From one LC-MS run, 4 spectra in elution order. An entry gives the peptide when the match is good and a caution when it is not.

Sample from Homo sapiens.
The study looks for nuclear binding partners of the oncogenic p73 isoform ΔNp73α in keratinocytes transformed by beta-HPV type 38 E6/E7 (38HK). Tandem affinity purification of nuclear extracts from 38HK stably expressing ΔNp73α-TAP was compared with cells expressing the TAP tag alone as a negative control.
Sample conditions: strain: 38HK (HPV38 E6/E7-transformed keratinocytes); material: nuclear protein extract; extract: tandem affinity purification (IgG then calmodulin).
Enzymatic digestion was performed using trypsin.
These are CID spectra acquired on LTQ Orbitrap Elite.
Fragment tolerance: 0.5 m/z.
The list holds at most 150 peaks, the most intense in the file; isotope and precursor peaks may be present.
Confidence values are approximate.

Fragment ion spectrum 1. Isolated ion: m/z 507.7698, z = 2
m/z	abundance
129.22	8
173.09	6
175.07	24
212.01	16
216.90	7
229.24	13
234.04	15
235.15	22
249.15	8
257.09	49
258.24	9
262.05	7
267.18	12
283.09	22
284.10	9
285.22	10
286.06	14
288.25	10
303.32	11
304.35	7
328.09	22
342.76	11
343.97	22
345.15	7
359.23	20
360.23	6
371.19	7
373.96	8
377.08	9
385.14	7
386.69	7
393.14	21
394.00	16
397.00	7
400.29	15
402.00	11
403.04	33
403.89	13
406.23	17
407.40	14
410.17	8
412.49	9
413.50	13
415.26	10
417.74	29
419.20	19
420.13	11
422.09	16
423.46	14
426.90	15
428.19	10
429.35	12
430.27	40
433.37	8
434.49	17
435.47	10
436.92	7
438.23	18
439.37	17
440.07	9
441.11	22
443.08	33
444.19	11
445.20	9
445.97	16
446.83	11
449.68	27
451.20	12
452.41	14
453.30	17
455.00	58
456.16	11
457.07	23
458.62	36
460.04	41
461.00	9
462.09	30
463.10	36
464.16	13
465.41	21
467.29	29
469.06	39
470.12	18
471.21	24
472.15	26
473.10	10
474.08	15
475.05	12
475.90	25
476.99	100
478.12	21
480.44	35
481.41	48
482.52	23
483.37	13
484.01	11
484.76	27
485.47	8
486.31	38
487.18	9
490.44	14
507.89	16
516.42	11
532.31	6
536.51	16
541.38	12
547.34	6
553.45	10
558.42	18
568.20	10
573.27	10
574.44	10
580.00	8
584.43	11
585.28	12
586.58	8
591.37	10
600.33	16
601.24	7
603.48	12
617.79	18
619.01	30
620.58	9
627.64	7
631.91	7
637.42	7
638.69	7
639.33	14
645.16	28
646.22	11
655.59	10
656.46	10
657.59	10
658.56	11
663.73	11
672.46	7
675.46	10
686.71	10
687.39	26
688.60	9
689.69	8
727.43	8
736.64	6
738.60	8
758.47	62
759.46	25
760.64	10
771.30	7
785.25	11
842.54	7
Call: [Carbamidomethyl]-AQAEQAALR (confidence 0.60)
Assigned peaks: b1 129.22, y1 175.07, b2 257.09, y2 288.25, b3 328.09, y3 359.23, y3 13C 360.23, y4 430.27, b4 457.07, y5 558.42, b5 585.28, y6 687.39, b7 727.43, y7 758.47, y7 13C 759.46

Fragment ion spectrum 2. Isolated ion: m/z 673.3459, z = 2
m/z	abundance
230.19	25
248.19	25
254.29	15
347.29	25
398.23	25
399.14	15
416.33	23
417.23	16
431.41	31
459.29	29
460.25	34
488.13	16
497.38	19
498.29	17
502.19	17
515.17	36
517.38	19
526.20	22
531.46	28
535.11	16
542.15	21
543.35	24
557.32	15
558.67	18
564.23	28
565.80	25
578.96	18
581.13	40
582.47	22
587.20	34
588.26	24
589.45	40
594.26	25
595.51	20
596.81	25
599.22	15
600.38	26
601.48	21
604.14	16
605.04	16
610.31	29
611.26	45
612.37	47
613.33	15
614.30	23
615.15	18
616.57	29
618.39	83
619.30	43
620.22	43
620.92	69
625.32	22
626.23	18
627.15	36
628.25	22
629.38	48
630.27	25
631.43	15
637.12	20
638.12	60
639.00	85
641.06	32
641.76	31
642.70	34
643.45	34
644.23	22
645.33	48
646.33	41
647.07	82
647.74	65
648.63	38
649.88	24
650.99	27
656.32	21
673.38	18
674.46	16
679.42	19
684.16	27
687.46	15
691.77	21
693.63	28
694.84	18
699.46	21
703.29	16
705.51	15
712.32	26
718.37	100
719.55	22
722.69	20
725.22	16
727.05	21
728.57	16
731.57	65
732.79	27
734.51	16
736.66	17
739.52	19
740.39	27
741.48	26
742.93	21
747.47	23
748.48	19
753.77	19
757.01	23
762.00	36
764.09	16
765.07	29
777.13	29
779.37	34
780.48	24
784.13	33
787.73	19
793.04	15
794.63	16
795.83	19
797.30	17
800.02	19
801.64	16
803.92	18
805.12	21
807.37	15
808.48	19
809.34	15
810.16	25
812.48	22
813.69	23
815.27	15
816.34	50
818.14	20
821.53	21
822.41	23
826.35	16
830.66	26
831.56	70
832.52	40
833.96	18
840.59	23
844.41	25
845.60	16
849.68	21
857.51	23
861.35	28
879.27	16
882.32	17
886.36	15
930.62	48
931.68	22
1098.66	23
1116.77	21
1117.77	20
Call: [Carbamidomethyl]-GDGEVLEEIVTK (confidence 0.20); alternatively GDGE[Carbamidomethyl]VLEEIVTK (confidence 0.10)
Assigned peaks (first sequence): b2 or y2-H2O 230.19, y2 248.19, y3 347.29, b4-H2O 398.23, b4 or y7++ 416.33, y4 460.25, b5 515.17, y5 589.45, b6-H2O 610.31, y6 718.37, y6 13C 719.55, y7 831.56, y7 13C 832.52, b8 886.36, y8 930.62, y8 13C 931.68, b10 or y10-H2O 1098.66, y10 1116.77

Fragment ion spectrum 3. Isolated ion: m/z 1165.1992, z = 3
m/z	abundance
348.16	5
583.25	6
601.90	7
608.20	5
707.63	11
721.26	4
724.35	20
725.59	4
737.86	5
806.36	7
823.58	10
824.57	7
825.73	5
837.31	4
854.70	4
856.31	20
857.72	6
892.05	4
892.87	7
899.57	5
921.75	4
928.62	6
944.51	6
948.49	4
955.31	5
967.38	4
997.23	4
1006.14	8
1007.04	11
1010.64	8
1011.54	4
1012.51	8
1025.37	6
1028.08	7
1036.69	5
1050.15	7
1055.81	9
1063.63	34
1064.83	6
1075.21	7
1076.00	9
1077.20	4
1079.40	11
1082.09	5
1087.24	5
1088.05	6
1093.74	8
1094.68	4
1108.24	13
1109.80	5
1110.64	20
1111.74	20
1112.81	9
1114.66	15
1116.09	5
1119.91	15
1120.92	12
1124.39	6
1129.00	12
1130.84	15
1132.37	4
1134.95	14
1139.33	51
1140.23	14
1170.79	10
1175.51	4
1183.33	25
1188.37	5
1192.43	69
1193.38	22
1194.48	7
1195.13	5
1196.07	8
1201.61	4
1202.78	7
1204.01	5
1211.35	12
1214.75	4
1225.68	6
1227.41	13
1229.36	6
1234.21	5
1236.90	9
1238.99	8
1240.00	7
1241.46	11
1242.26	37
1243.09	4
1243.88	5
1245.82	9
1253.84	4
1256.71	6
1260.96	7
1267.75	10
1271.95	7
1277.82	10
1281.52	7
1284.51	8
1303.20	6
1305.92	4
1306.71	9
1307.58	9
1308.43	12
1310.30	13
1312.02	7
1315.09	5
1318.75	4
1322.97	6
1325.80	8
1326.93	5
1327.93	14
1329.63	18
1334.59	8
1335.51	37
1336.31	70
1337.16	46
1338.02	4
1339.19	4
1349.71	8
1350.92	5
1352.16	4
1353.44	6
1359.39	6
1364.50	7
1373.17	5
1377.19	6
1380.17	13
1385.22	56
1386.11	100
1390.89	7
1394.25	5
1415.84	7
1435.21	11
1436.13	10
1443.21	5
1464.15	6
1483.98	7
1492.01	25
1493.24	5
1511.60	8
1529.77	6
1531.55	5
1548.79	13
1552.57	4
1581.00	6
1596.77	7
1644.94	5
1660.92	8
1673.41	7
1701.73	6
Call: YAYLNVVGMVGSIDNDFC[Carbamidomethyl]GTDMTIGTDSALHR with an M+1 precursor (confidence 0.40); alternatively YAYLNVVGMVGSIDN[Deamidated]DFC[Carbamidomethyl]GTDMTIGTDSALHR (confidence 0.20)
Assigned peaks (first sequence): y5 583.25, b6 724.35, b7 823.58, b7 13C 824.57, y8 or b16++ 856.31, y19++ 1063.63, b10 1110.64, y20++ 1119.91, y22++ 1192.43, y11 1201.61, y23++ 1241.46, b24-H2O++ 1310.30, y25++ 1335.51, b13-H2O 1349.71, y26++ 1385.22, y28++ 1492.01, b15 1596.77

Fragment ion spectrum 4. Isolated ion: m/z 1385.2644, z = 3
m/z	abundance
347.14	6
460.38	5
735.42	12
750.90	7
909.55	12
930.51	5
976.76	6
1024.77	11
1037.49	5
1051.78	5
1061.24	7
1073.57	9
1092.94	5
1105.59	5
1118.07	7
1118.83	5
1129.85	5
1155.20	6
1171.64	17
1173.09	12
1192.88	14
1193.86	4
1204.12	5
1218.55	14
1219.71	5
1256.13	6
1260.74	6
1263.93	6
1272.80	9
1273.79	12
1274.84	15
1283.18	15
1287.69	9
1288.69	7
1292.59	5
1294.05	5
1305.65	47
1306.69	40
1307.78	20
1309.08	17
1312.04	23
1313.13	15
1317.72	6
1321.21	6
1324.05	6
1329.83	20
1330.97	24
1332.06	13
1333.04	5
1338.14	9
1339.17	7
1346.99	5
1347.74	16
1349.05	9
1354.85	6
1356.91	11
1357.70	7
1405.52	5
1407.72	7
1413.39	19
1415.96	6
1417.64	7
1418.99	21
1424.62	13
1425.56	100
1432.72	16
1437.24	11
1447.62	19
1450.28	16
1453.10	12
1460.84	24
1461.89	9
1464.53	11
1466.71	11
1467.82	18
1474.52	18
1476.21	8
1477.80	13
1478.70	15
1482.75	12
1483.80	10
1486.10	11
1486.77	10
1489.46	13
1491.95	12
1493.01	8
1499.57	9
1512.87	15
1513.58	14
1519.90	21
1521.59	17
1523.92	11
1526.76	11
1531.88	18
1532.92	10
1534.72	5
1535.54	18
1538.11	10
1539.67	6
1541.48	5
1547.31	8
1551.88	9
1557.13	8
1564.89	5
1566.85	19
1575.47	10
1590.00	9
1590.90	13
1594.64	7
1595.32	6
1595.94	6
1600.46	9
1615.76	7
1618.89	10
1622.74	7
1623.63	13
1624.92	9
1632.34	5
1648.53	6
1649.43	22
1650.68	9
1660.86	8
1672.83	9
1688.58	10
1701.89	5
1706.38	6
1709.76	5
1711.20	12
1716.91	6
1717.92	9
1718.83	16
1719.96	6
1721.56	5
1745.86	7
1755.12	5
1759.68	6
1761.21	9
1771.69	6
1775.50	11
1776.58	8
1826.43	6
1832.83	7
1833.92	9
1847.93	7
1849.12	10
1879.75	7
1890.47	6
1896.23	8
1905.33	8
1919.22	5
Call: SGSGSIDDDRDSLPEWC[Carbamidomethyl]LEDAEEEMGTFDSSGAFLSLK with an M+1 precursor (confidence 0.40)
Assigned peaks: y4 460.38, y7 735.42, y9 909.55, y10 1024.77, b11 1105.59, b20++ 1118.07, y11 1171.64, y12 1272.80, b23-H2O++ 1273.79, b13-H2O 1287.69, b13 1305.65, b13 13C 1306.69, y23++ 1312.04, y13 1329.83, b24-H2O++ 1338.14, y25++ 1424.62, y14 1460.84, y14 13C 1461.89, b27-H2O++ 1482.75, b27++ 1491.95, b15 1531.88, b15 13C 1532.92, y15 1590.00, b29++ 1622.74, b16 or y30++ 1717.92, y16 1718.83, y16 13C 1719.96, y31++ 1775.50, y32++ 1832.83, y17 1847.93